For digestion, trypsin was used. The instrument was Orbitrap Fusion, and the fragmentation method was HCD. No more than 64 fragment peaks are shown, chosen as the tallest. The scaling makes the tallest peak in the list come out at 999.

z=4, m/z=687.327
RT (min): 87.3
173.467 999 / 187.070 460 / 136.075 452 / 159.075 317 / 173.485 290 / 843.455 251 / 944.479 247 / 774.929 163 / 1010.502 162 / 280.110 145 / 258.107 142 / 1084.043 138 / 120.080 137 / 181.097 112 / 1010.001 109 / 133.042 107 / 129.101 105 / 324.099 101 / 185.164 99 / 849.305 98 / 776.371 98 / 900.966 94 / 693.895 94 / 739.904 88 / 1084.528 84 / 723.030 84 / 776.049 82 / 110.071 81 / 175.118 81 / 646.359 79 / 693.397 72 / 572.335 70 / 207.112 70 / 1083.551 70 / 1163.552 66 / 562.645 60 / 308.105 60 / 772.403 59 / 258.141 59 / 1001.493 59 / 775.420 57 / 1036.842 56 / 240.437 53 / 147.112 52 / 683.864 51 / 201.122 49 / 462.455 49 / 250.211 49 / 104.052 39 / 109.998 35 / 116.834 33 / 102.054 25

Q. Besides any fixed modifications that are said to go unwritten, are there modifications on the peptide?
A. Yes. Mods: carbamidomethylation on C5.

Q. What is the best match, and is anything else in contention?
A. DAAYC[Carbamidomethyl]FMSDHYLEVLREPAVFGR
Conf.: 99%

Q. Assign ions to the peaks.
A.
102.05 → E immonium
104.05 → M immonium
110.07 → H immonium
120.08 → F immonium
133.04 → C(cam) immonium
136.08 → Y immonium
159.08 → a2
175.12 → y1
187.07 → b2
258.11 → b3
280.11 → internal C[Carbamidomethyl]F-28
308.11 → internal C[Carbamidomethyl]F
324.10 → internal YC[Carbamidomethyl]
562.65 → y14^3
572.34 → y10^2
646.36 → y6
693.40 → y12^2
693.90 → y12^2+i
774.93 → y13^2
775.42 → y7
776.05 → y19^3
843.46 → y14^2
900.97 → y15^2
944.48 → y16^2
1001.49 → y17-17^2
1010.00 → y17^2
1010.50 → y17^2+i
1083.55 → y18^2
1163.55 → y19^2

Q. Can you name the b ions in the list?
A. b2 and b3.